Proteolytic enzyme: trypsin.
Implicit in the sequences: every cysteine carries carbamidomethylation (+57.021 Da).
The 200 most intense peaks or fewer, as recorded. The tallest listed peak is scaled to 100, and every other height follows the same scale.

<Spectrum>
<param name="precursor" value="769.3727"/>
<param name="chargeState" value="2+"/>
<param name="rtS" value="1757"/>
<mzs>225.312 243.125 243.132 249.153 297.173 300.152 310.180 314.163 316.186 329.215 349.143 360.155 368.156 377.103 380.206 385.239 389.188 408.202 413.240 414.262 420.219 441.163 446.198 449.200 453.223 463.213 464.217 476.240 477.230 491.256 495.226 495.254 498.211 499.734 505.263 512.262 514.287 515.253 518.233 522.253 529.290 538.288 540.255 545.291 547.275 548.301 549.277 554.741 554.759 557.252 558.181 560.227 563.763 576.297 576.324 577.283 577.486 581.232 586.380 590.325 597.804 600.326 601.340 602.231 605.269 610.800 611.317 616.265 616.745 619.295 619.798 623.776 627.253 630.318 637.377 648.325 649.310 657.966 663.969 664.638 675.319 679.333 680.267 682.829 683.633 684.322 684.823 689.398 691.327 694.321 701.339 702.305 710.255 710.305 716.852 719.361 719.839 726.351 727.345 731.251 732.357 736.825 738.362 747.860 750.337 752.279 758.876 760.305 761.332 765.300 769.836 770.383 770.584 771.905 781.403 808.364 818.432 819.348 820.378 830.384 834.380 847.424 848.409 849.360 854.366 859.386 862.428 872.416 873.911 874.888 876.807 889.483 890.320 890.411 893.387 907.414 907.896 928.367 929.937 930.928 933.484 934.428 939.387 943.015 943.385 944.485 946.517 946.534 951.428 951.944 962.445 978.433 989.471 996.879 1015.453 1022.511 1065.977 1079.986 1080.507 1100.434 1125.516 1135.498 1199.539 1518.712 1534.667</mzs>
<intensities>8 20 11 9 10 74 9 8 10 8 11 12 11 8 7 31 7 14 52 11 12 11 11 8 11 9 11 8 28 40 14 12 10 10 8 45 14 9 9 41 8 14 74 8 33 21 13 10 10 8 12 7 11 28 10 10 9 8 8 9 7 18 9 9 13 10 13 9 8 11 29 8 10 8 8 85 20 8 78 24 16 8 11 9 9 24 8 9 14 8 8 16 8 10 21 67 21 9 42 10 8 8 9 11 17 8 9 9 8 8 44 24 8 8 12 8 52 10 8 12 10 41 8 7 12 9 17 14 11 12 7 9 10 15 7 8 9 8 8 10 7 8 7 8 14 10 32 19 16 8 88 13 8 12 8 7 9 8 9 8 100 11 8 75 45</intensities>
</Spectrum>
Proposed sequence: VAEIYDQATADSVR
Conf.: firm
Calculated mass: 1536.7420 Da
Matched intensity: 32%
Bond coverage: 10 of 13
Observed mass: 1536.731 Da
Termini: one end was not made by the enzyme
Stretches of unproven order: D11-R14
Peak identities:
b3 300.152
a4 385.239
b4 413.240
y4 476.240
int AEIY 477.230
y5 547.275
a5 548.301
y10-NH3^2 554.741
b5 576.297
y11-H2O^2 610.800
y11^2 619.798
y6-H2O 630.318
y6 648.325
y12-H2O^2 675.319
y12^2 684.322
y12^2 isotope 684.823
b6 691.327
y7-H2O 701.339
y7 719.361
y13^2 719.839
y8-NH3 830.384
y8 847.424
a8 862.428
b8-H2O 872.416
b8 890.411
y9 962.445
y10 1125.516